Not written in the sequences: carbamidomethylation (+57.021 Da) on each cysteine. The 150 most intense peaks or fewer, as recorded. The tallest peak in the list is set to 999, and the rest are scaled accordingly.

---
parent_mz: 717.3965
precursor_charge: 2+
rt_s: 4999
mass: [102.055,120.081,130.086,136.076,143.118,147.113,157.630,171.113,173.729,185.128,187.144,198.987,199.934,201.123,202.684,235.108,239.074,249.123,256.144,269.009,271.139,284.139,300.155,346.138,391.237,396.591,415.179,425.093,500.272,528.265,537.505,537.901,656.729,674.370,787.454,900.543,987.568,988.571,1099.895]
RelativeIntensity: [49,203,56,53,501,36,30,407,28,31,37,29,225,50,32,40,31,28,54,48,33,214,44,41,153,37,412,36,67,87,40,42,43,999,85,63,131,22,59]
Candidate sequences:
1. GIEFSLLPWMIK (firm)
Mods: none
Share of listed intensity explained: 79%
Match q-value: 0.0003
Protein match: Aldo/keto reductase (FUT82_00960, A0A0B7GYV5)
Position in protein: 174-185
Observed mass: 1432.778 Da
Residues the ladder does not order: G1-I2, P8-W9, M10-I11
Peak labels: {"674.370": "y5", "143.118": "a2", "415.179": "internal PWM", "171.113": "b2", "284.139": "internal PW", "120.081": "F immonium", "391.237": "y3", "987.568": "y8", "528.265": "internal LPWM", "787.454": "y6", "900.543": "y7", "130.086": "y1-NH3", "256.144": "internal PW-CO", "201.123": "internal SL", "102.055": "E immonium", "300.155": "b3", "235.108": "internal FS", "147.113": "y1", "988.571": "y8 isotope"}

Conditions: The sample: organism: Treponema phagedenis; material: cell pellet. Digestion enzyme: trypsin. The experiment used Q Exactive as its mass spectrometer.